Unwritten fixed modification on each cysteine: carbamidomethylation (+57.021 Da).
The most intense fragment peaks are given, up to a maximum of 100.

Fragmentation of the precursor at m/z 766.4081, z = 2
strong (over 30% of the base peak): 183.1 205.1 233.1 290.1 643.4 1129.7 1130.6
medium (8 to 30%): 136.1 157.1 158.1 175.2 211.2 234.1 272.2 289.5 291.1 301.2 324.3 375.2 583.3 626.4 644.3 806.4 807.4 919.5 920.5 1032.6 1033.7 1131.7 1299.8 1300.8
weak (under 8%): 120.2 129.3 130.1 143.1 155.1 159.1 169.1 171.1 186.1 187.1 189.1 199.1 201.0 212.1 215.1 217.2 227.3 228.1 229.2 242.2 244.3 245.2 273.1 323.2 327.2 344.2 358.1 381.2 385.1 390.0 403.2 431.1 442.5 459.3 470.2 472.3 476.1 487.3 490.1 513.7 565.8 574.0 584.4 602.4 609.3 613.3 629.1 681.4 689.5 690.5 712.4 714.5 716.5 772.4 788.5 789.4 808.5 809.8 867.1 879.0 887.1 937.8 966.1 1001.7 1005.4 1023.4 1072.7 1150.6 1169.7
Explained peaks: y9+ 1129.7 | b3+ 290.1 | b2+ 233.1 | y5+ 643.4 | a2+ 205.1 | y5+ M+1 644.3 | y7+ 919.5 | y6+ 806.4 | y1-H2O+ 157.1 | y7+ M+1 920.5 | y6+ M+1 807.4 | a4+ 375.2 | y11+ 1299.8 | y5-NH3+ 626.4 | y8+ 1032.6 | y1+ 175.2 | b3-H2O+ or y2-NH3+ 272.2 | y11+ M+1 1300.8 | Y immonium 136.1 | y8+ M+1 1033.7 | a5+ 472.3 | y6-NH3+ 789.4 | b2-H2O+ 215.1 | b4+ 403.2 | b6+ 613.3
Best hit: TMGLPILYPWANR
Estimated probability: 0.99
Not ruled out: n/a
Modifications: none; Elemental formula: C72H110N18O17S; Mass error: -0.0 ppm; Bond coverage: 8 of 12; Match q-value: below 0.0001; Taxon: Mycolicibacterium smegmatis; Observed mass: 1530.802 Da; Residues whose order the peaks leave open: T1-M2, P9-N12

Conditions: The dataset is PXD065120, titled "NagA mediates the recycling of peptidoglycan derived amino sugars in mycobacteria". Material from Mycolicibacterium smegmatis was analysed. Sample conditions: material: whole cells; medium: Middlebrook 7H9; time: mid-exponential phase (OD600 0.8); genotype: wild type. Proteolytic enzyme: trypsin. The peptides were measured on Orbitrap Fusion. Fragment masses are of low resolution, good to about 0.5 m/z.